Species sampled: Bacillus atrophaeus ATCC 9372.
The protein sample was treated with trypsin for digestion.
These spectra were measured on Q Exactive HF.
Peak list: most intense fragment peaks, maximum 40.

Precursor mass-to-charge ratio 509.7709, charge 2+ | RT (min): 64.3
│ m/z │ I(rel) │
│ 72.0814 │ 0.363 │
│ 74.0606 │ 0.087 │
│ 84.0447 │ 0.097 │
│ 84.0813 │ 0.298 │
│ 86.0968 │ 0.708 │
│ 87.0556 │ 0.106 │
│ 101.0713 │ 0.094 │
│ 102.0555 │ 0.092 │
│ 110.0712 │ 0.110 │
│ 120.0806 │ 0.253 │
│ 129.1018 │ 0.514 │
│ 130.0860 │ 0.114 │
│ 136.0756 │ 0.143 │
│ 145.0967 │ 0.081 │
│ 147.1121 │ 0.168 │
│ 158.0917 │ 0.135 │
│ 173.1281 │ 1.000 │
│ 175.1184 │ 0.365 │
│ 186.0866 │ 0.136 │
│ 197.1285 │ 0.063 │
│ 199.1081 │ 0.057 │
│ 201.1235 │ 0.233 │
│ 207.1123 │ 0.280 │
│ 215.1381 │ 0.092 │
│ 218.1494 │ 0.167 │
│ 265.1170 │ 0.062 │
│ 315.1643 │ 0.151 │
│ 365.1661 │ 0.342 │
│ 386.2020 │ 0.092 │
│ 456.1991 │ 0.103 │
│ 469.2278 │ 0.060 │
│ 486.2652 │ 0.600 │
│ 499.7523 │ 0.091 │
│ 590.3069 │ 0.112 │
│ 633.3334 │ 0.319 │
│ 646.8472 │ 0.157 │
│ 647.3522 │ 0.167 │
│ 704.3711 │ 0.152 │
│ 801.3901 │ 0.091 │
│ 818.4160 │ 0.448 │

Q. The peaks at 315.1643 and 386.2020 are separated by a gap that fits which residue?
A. Gap of 71.0377 observed, consistent with residue mass 71.0371 for alanine (A).

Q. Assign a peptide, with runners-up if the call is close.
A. SINAFPVDR, probability 99%

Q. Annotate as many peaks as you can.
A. 72.0814 immonium V | 86.0968 immonium L/I | 87.0556 immonium N | 120.0806 immonium F | 158.0917 y1-NH3 | 173.1281 a2 | 175.1184 y1 | 186.0866 int NA | 197.1285 int PV | 201.1235 b2 | 315.1643 b3 | 386.2020 b4 | 486.2652 y4 | 633.3334 y5 | 704.3711 y6 | 801.3901 y7-NH3 | 818.4160 y7

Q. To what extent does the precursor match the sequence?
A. That is an error of +2.8 ppm, since the calculated m/z is 509.7694.

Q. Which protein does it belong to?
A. 1-acyl-sn-glycerol-3-phosphate acyltransferase (BATR1942_02390, A0ABM5LUF7), residues 77 to 85.